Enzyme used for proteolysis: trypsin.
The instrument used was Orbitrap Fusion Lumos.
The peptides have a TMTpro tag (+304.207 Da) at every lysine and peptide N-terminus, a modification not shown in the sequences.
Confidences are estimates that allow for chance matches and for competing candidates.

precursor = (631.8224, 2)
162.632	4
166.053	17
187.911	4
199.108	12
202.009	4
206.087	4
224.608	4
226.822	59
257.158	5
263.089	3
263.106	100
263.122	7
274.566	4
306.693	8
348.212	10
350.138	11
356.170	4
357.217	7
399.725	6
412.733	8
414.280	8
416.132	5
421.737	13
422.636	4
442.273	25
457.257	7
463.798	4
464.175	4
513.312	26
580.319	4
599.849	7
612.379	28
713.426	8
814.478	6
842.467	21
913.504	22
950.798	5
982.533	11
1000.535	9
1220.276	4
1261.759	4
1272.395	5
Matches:
1. HAVTEASPM[+15.9949], 98%
Calculated mass: 1261.6297 Da; Error: +0.4 ppm; Intensity explained: 68%; Bond coverage: 8 of 8; Cleavage: one end was not made by the enzyme
Assignments:
162.632	4 (unassigned)
166.053	17 (y1)
187.911	4 (unassigned)
199.108	12 (y2-CH4SO)
202.009	4 (unassigned)
206.087	4 (unassigned)
224.608	4 (unassigned)
226.822	59 (unassigned)
257.158	5 (unassigned)
263.089	3 (unassigned)
263.106	100 (y2)
263.122	7 (unassigned)
274.566	4 (unassigned)
306.693	8 (unassigned)
348.212	10 (b4-H2O++)
350.138	11 (y3)
356.170	4 (unassigned)
357.217	7 (b4++)
399.725	6 (unassigned)
412.733	8 (b5-H2O++)
414.280	8 (a1)
416.132	5 (unassigned)
421.737	13 (b5++)
422.636	4 (unassigned)
442.273	25 (b1)
457.257	7 (b6++)
463.798	4 (unassigned)
464.175	4 (unassigned)
513.312	26 (b2)
580.319	4 (unassigned)
599.849	7 (unassigned)
612.379	28 (b3)
713.426	8 (b4)
814.478	6 (a5)
842.467	21 (b5)
913.504	22 (b6)
950.798	5 (unassigned)
982.533	11 (b7-H2O)
1000.535	9 (b7)
1220.276	4 (unassigned)
1261.759	4 (unassigned)
1272.395	5 (unassigned)